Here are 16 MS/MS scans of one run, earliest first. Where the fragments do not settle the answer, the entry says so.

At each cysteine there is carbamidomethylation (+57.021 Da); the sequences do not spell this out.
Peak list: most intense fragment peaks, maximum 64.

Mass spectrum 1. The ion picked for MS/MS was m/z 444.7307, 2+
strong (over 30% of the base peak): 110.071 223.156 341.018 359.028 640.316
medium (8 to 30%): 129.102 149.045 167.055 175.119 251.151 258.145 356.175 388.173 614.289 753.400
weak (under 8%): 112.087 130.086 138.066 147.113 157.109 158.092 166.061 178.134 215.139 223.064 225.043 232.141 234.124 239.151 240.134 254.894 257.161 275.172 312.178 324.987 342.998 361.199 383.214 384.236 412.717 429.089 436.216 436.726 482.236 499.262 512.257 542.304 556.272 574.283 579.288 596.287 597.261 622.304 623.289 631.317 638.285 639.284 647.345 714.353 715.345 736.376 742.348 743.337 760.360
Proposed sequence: no peptide assigned
Neutral mass: 887.447 Da

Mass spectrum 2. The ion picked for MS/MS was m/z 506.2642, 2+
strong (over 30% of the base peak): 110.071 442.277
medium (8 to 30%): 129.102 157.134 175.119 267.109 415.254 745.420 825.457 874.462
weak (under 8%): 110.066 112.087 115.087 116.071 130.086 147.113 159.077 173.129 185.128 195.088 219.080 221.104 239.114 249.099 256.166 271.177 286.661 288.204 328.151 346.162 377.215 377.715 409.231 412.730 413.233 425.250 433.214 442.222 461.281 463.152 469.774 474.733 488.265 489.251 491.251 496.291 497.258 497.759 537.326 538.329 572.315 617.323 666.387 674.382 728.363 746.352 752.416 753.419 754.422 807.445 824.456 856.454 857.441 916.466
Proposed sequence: HEAERLEK
Chance of being right: 0.70
Other candidates: none of these (confidence 0.30)
Neutral mass: 1010.514 Da
Peak identities:
110.071: H immonium
874.462: y7
745.420: y6
129.102: y1-H2O
267.109: b2
239.114: a2
249.099: b2-H2O
433.214: b7++
147.113: y1
497.258: precursor-H2O++
130.086: y1-NH3
856.454: y7-H2O
857.441: y7-NH3
112.087: R-NH3 immonium
674.382: y5

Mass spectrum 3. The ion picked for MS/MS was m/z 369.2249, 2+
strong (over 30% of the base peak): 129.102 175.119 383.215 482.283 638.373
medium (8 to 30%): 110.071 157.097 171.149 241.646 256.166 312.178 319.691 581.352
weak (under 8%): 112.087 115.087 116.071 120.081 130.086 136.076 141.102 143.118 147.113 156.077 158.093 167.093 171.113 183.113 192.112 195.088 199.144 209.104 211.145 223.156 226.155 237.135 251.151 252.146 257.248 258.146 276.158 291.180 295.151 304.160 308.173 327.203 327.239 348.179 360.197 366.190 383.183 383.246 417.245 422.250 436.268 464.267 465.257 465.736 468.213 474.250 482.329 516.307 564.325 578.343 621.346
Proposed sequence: VGVVAHR
Chance of being right: 0.90
Other candidates: none in contention
Calculated mass: 736.4344 Da
Neutral mass: 736.435 Da
Peak identities:
638.373: y6
482.283: y4
383.215: y3
175.119: y1
129.102: a2
157.097: b2
581.352: y5
110.071: H immonium
256.166: b3
319.691: y6++
241.646: y4++
312.178: y2
171.149: VV-CO internal
291.180: y5++
621.346: y6-NH3
295.151: y2-NH3
465.257: y4-NH3
366.190: y3-NH3
112.087: R-NH3 immonium
308.173: VAH internal
209.104: AH internal
158.093: y1-NH3
199.144: VV internal
327.203: GVVA internal
171.113: VA internal
564.325: y5-NH3
143.118: VA-CO internal

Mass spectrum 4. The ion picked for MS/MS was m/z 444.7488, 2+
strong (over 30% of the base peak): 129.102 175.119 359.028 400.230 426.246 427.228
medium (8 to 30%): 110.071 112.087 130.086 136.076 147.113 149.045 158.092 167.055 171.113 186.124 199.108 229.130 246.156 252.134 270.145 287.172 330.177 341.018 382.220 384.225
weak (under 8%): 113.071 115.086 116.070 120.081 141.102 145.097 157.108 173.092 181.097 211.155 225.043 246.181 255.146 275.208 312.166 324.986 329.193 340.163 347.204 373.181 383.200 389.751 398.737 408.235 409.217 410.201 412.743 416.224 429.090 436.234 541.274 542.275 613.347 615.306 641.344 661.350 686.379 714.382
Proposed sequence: no confident match
Neutral mass: 887.483 Da

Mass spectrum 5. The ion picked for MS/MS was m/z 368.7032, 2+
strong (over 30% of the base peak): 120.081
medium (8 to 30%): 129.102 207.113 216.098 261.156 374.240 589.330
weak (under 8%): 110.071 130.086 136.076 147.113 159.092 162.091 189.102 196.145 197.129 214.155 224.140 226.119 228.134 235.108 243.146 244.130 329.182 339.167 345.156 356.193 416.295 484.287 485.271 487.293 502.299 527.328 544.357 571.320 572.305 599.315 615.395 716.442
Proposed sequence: no peptide assigned
Neutral mass: 735.392 Da

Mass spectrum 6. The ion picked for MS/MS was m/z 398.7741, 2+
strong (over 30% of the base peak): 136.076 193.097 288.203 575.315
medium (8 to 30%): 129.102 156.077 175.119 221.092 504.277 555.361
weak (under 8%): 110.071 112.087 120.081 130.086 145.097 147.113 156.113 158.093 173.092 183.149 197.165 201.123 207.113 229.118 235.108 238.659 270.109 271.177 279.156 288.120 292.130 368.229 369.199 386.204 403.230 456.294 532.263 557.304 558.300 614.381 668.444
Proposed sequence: KIVAPLR
Chance of being right: 0.85
Other candidates: none of these (confidence 0.15)
Calculated mass: 795.5331 Da
Neutral mass: 795.534 Da
Peak identities:
288.203: y2
175.119: y1
555.361: y5
668.444: y6
271.177: y2-NH3
456.294: y4
158.093: y1-NH3
368.229: y3-NH3
112.087: R-NH3 immonium

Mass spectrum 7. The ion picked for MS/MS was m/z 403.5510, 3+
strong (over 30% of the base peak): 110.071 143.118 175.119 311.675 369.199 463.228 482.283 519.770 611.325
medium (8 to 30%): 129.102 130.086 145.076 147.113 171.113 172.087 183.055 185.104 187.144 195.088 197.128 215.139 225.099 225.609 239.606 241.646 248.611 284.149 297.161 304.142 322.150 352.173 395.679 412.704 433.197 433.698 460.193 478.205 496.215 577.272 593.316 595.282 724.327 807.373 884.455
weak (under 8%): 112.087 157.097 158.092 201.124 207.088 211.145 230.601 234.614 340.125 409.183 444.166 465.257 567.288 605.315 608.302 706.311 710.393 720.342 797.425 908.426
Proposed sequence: AVITSDGSFRR
Chance of being right: 0.95
Other candidates: none in contention
Calculated mass: 1207.6309 Da
Neutral mass: 1207.631 Da
Peak identities:
143.118: a2
175.119: y1
519.770: y9++
463.228: y8++
311.675: y5++
171.113: b2
412.704: y7++
807.373: y7-NH3
112.087: R-NH3 immonium
605.315: y5-NH3
158.092: y1-NH3
720.342: y6-NH3
908.426: y8-NH3

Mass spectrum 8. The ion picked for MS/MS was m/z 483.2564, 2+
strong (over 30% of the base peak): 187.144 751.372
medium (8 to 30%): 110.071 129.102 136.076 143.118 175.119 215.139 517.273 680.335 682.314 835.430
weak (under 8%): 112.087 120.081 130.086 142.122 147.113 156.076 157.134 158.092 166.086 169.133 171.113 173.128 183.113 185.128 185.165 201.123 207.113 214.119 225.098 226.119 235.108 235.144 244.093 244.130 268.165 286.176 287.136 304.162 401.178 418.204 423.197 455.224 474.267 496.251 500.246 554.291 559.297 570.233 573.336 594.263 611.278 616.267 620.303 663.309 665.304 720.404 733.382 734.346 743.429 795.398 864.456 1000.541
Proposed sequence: TLAYVNER
Chance of being right: 0.99
Other candidates: none in contention
Calculated mass: 964.4978 Da
Neutral mass: 964.498 Da
Peak identities:
187.144: a2
751.372: y6
680.335: y5
215.139: b2
175.119: y1
517.273: y4
136.076: Y immonium
418.204: y3
286.176: b3
401.178: y3-NH3
207.113: AY-CO internal
235.108: AY internal
157.134: LA-CO internal
864.456: y7
185.128: LA internal
158.092: y1-NH3
244.093: NE internal
112.087: R-NH3 immonium
734.346: y6-NH3
500.246: y4-NH3
304.162: y2
287.136: y2-NH3
214.119: VN internal
268.165: b3-H2O
663.309: y5-NH3
Likely co-fragmented peptide: KDFVGIER (2+), giving b2 244.130, y4 474.267, y5 573.336, y6 720.404, y7 835.430

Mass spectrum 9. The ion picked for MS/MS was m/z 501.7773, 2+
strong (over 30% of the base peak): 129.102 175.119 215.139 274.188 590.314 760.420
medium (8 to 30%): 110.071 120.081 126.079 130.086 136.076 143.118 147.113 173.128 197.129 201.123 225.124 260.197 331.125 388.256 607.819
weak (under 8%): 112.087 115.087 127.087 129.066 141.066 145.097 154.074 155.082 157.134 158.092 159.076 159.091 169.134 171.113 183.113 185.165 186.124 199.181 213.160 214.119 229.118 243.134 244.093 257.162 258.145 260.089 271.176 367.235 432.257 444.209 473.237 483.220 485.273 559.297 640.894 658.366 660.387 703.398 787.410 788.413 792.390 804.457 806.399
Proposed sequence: no confident match
Neutral mass: 1001.540 Da

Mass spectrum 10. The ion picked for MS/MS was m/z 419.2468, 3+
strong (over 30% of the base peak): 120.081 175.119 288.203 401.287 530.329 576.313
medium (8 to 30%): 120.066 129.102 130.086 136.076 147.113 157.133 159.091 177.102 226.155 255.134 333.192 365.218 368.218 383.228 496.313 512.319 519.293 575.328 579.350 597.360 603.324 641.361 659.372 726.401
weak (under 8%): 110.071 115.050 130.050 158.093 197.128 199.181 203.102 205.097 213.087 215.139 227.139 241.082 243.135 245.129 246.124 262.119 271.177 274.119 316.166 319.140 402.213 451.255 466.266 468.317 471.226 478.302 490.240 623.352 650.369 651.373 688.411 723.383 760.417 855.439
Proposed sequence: unknown
Neutral mass: 1254.719 Da

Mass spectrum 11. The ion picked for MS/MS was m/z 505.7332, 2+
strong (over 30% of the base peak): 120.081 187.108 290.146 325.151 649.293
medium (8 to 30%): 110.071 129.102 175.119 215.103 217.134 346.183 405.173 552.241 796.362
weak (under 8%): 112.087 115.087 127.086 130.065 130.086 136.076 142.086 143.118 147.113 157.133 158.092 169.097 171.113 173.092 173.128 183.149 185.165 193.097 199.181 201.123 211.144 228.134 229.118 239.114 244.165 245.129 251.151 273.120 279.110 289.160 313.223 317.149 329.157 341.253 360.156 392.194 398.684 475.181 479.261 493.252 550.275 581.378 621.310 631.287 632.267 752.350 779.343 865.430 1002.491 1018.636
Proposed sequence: DVFPFDDR
Chance of being right: 0.95
Other candidates: none in contention
Calculated mass: 1009.4505 Da
Neutral mass: 1009.452 Da
Peak identities:
120.081: F immonium
649.293: y5
187.108: a2
325.151: y5++
290.146: y2
215.103: b2
552.241: y4
796.362: y6
175.119: y1
217.134: FP-CO internal
405.173: y3
245.129: FP internal
398.684: y6++
632.267: y5-NH3
392.194: FPF internal
158.092: y1-NH3
360.156: PFD internal
475.181: PFDD internal
112.087: R-NH3 immonium
631.287: y5-H2O
273.120: y2-NH3
779.343: y6-NH3
Likely co-fragmented peptide: KVILTGGIVHHLMAGFGGGR (4+), giving y3 289.160, b3 341.253, y4 346.183, y5 493.252, y6 550.275, y7 621.310, y8 752.350, y9 865.430, y10 1002.491, b10 1018.636

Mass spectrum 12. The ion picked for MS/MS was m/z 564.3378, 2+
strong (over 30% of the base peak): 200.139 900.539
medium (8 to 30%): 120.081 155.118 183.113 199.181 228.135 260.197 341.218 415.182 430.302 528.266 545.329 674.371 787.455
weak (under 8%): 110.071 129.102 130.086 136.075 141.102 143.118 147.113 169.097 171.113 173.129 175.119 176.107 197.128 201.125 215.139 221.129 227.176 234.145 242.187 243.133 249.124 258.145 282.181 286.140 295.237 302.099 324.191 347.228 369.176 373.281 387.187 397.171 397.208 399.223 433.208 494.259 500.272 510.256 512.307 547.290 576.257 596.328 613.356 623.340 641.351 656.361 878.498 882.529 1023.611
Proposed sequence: no reliable match
Neutral mass: 1126.661 Da

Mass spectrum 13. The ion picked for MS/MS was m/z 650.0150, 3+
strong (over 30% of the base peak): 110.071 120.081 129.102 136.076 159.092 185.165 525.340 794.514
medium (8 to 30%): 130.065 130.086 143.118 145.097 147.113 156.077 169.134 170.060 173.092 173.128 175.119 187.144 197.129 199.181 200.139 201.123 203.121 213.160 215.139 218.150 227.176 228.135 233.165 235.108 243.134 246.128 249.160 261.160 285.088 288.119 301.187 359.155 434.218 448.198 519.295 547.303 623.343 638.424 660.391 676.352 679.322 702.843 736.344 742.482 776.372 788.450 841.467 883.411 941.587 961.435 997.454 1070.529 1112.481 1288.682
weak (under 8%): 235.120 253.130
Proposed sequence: VLFYHPFQQQLIMGAR
Chance of being right: 0.90
Other candidates: none in contention
Calculated mass: 1947.0189 Da
Neutral mass: 1947.023 Da
Peak identities:
120.081: F immonium
136.076: Y immonium
110.071: H immonium
185.165: a2
1288.682: y11
175.119: y1
547.303: y5
434.218: y4
213.160: b2
660.391: y6
448.198: FYH internal
788.450: y7

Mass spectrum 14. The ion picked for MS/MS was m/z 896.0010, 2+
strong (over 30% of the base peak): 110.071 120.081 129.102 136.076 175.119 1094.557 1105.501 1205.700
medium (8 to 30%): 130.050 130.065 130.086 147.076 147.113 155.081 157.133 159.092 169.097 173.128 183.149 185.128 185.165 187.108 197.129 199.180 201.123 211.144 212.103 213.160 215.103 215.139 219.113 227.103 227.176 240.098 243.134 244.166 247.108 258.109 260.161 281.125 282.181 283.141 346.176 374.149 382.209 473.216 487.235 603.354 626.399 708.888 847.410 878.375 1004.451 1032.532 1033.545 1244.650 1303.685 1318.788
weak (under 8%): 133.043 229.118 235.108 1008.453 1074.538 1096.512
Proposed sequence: VNCVLPGPINTPLLQR
Chance of being right: 0.75
Other candidates: none of these (confidence 0.25)
Neutral mass: 1789.987 Da
Peak identities:
1205.700: y11
175.119: y1
374.149: b3
382.209: GPIN internal
1318.788: y12
603.354: y11++
473.216: b4
626.399: y5
1244.650: b12-H2O
487.235: NCVL internal
133.043: C(cam) immonium

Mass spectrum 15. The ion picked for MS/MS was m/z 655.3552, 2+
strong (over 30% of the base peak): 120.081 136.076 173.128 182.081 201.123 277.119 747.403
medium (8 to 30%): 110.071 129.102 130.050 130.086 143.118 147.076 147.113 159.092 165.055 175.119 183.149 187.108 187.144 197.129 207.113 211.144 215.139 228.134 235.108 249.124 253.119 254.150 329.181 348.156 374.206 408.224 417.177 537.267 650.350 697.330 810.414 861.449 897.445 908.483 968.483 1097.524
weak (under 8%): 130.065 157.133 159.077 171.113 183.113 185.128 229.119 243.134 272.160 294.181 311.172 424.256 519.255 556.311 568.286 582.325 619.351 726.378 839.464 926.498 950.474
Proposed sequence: none found
Neutral mass: 1308.696 Da

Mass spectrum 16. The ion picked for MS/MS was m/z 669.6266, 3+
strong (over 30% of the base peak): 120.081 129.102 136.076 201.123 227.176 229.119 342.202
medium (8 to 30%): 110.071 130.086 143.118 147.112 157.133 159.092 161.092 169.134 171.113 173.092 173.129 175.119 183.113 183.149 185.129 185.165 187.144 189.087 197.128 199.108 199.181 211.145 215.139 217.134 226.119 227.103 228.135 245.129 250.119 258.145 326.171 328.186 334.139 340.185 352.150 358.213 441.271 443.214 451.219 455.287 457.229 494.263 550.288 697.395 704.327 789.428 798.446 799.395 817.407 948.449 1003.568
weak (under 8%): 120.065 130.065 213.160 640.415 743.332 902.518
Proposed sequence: no peptide assigned
Neutral mass: 2005.858 Da
Seems to contain ions of: TSYVVPEILTLDLATLEK (3+), giving y1 147.112, b2 189.087, b3 352.150, b4 451.219, b5 550.288, y8 902.518, y9 1003.568

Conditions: Protease: trypsin. Fragmentation by HCD; spectra measured on Orbitrap Exploris 480.